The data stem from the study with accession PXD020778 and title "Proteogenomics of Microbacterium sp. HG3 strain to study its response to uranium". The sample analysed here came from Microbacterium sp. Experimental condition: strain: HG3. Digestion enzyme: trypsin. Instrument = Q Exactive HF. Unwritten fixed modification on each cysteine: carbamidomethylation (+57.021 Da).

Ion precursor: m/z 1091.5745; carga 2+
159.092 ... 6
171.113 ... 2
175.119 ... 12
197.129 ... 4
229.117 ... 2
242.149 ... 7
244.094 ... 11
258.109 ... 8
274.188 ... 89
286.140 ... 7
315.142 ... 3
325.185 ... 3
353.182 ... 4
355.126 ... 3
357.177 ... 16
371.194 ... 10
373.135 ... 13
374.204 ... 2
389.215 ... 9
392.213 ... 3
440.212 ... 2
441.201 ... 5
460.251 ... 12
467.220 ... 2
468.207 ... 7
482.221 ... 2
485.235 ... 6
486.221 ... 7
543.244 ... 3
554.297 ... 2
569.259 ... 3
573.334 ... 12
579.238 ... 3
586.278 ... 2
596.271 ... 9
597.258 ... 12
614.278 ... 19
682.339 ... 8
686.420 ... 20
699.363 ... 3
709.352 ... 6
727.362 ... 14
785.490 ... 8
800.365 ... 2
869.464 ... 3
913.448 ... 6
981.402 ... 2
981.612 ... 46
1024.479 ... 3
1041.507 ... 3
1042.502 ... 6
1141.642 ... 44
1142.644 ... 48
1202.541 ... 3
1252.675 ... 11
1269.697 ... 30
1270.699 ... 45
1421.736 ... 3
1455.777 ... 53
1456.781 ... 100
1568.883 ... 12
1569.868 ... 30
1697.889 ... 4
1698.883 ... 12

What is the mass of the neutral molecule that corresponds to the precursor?
It is 2181.134 Da, since (m/z − 1.00728) × 2 gives that value.

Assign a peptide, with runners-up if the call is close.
{"AGLDQEIWQCPVVLLADVR": "99%"}

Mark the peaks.
y2 (274.188); y12 (1455.777); y10 13C (1142.644); y9 (981.612); y11 13C (1270.699); y10 (1141.642); y11 (1269.697); y6 (686.420); b6 (614.278); b4 (357.177); b7 (727.362); int(DQE) (373.135); y1 (175.119); y5 (573.334); y4 (460.251); b6-NH3 (597.258); int(DQ) (244.094); y11-NH3 (1252.675); int(QEI) (371.194); y3 (389.215); b6-H2O (596.271); int(QE) (258.109); y7 (785.490); int(GLD) (286.140); int(LDQE) (486.221); b5-NH3 (468.207); b3 (242.149); b5 (485.235); immonium W (159.092); b7-H2O (709.352); b8 (913.448); int(PV) (197.129); int(QEI-H2O) (353.182); y14 (1697.889); a7 (699.363); b9 (1041.507); int(DQE-H2O) (355.126); int(WQ) (315.142); b9-NH3 (1024.479); b5-H2O (467.220); int(LD) (229.117); int(GL) (171.113)

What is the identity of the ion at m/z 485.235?
Identity of m/z 485.235: b5 - the first 5 residues (AGLDQ), charge 1+.

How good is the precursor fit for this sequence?
We calculate m/z 1091.5699, so the error is +4.2 ppm.